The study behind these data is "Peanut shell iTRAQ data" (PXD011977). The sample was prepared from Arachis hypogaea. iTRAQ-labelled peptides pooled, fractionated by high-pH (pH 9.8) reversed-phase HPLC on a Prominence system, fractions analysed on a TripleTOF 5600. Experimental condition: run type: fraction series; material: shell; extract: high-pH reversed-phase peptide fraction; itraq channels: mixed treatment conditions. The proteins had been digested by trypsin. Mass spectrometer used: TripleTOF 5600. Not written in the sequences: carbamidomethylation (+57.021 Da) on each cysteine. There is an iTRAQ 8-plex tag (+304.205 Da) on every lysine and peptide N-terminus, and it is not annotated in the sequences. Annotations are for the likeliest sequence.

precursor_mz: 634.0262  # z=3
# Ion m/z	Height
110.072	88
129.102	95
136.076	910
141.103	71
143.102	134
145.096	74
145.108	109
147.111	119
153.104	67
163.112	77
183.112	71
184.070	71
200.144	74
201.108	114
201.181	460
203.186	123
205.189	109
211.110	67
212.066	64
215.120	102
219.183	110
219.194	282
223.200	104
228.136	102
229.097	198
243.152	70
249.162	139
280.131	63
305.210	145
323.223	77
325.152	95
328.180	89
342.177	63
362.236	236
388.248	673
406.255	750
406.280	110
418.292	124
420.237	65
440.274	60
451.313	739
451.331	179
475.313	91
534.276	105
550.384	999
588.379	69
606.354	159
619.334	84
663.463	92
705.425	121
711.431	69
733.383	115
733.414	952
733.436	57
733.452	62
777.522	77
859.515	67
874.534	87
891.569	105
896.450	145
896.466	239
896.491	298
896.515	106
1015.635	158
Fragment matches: y2 at 550.384 | b4 at 733.414 | imm Y at 136.076 | b1 at 406.255 | y1 at 451.313 | b5 at 896.491 | int PM at 229.097 | a3 at 606.354 | tag ion at 305.210 | a4 at 705.425 | int PM-CO at 201.108 | y5 at 891.569 | int LN at 228.136 | y3 at 663.463 | a2 at 475.313 | y5-NH3 at 874.534 | y4 at 777.522 | int LNN at 342.177
Candidate peptides:
1) TPMVYLNNIVK (confidence 0.99)
Modifications: only the fixed ones; Formula: C73[13C]14H146N20[15N]2O22S; Theoretical neutral mass: 1899.1113 Da; Share of listed intensity explained: 51%; Cleavages seen: 8 of 10; Measured neutral mass: 1899.057 Da